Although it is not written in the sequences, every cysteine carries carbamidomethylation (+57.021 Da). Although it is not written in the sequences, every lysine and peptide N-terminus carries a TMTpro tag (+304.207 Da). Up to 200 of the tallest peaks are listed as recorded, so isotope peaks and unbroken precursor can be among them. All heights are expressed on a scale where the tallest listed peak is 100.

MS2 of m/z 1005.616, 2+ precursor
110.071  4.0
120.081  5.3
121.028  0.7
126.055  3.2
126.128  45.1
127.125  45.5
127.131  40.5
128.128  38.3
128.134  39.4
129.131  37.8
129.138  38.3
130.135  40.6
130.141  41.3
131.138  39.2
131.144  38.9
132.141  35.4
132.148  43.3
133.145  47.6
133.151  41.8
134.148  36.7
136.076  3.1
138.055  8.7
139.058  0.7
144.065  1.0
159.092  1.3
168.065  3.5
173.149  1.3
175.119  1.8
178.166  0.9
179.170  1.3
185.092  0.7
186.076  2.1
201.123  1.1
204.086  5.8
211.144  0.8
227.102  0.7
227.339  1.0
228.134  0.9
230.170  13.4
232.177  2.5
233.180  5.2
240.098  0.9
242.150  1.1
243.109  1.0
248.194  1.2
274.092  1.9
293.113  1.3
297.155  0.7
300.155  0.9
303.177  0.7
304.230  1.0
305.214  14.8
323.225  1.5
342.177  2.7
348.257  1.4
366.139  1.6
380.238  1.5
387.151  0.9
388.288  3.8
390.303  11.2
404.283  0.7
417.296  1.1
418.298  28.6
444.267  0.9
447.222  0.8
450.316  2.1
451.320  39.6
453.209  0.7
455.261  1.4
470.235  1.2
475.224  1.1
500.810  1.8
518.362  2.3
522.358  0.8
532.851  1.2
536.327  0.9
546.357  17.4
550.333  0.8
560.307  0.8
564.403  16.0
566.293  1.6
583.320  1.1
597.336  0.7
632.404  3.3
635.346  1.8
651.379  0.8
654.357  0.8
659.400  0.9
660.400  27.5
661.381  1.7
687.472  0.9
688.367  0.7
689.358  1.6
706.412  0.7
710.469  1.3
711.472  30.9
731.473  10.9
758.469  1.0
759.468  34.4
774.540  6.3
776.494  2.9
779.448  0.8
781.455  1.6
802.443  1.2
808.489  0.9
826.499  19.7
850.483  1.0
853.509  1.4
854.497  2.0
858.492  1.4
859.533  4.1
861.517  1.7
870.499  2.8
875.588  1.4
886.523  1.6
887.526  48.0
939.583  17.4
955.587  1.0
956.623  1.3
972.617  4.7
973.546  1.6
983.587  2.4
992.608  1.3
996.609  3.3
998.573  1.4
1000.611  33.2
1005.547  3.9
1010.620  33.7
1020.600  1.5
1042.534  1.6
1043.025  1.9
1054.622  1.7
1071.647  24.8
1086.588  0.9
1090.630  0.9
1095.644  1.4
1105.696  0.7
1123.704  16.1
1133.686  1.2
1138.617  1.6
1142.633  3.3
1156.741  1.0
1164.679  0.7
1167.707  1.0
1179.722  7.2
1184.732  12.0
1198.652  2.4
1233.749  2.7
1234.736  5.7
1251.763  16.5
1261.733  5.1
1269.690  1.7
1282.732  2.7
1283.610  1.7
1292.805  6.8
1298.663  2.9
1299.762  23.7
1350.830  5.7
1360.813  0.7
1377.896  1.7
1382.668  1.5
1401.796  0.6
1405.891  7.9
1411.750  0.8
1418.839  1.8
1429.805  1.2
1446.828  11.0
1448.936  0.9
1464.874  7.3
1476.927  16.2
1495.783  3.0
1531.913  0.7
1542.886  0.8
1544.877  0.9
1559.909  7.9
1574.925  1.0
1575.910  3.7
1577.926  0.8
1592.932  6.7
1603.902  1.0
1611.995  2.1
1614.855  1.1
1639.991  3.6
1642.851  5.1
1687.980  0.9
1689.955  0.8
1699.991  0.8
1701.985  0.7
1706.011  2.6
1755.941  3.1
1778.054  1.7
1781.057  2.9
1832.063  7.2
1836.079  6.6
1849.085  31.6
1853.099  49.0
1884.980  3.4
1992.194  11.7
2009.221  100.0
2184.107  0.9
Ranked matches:
1. LQNVQIALDFLK | confident
Chemical formula: C81[13C]14H158N18[15N]4O24 | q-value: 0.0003 | From protein: Microtubule-actin cross-linking factor 1 (Macf1, D3ZHV2) | Protein positions: 136-147 | Protein's organism: Rattus norvegicus | Order not fixed by the main ion series: none
Assignments:
mz,ion
120.081,F immonium
126.128,reporter ion
127.125,reporter ion
127.131,reporter ion
128.128,reporter ion
128.134,reporter ion
129.131,reporter ion
129.138,reporter ion
130.135,reporter ion
130.141,reporter ion
131.138,reporter ion
131.144,reporter ion
132.141,reporter ion
132.148,reporter ion
133.145,reporter ion
133.151,reporter ion
134.148,reporter ion
228.134,VQ internal
242.150,QI internal
243.109,QN internal
300.155,ALD internal
305.214,whole tag
342.177,QNV internal
390.303,a_1
418.298,b_1
447.222,ALDF internal
451.320,y_1
455.261,NVQI internal
470.235,QNVQ internal
518.362,a_2
546.357,b_2
564.403,y_2
632.404,a_3
660.400,b_3
711.472,y_3
731.473,a_4
759.468,b_4
808.489,y_4-H2O
826.499,y_4
859.533,a_5
870.499,b_5-NH3
887.526,b_5
939.583,y_5
972.617,a_6
983.587,b_6-NH3
992.608,y_6-H2O
996.609,precursor-H2O²⁺
1000.611,b_6
1010.620,y_6
1054.622,b_7-NH3
1071.647,b_7
1105.696,y_7-H2O
1123.704,y_7
1156.741,a_8
1167.707,b_8-NH3
1184.732,b_8
1233.749,y_8-H2O
1234.736,y_8-NH3
1251.763,y_8
1282.732,b_9-NH3
1299.762,b_9
1350.830,y_9
1418.839,a_10
1429.805,b_10-NH3
1446.828,b_10
1464.874,y_10
1531.913,a_11
1542.886,b_11-NH3
1559.909,b_11
1574.925,y_11-H2O
1575.910,y_11-NH3
1592.932,y_11

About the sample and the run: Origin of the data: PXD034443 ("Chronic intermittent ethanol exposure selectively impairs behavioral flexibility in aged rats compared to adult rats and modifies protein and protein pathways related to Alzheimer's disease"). The material is from Rattus norvegicus. The sample: material: hippocampus; time: young adult (8 weeks old at start); tmt mix: ethanol gavage and water gavage rats; fraction: 18. Proteolysis was carried out with trypsin. For these measurements the instrument was Q Exactive HF.